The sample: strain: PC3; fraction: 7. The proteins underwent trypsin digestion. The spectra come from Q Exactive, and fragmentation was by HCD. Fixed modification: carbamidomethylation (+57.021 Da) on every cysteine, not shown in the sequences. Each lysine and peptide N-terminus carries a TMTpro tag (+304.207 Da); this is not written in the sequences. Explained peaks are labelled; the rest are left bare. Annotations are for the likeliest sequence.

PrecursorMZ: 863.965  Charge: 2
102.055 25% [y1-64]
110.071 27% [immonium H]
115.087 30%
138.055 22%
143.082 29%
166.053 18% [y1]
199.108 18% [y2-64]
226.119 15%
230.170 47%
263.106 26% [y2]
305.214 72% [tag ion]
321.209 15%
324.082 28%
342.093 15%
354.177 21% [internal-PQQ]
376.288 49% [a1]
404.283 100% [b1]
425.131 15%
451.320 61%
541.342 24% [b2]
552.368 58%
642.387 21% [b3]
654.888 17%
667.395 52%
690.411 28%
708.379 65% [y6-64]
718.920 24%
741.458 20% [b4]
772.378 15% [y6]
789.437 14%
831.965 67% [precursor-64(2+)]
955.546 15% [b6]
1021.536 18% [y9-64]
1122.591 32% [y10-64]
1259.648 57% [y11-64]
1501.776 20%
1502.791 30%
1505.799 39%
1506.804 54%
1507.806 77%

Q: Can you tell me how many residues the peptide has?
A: A total of 12 residues.

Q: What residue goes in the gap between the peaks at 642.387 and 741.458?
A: They sit 99.071 apart, and that matches valine (V) (residue mass 99.068).

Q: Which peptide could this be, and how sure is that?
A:
1. VHTVVDRPQQPM(ox) (90%)
2. VHTVVDRPQQP(ox)M (10%)
Too few site-determining ions to place the modification firmly.

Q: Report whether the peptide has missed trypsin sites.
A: Zero.

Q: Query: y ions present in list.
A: y1, y2 and y6.

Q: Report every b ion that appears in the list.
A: b1, b2, b3, b4 and b6.

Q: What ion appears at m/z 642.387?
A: Peak at m/z 642.387, assigned b3: the first 3 residues (VHT), charge 1+.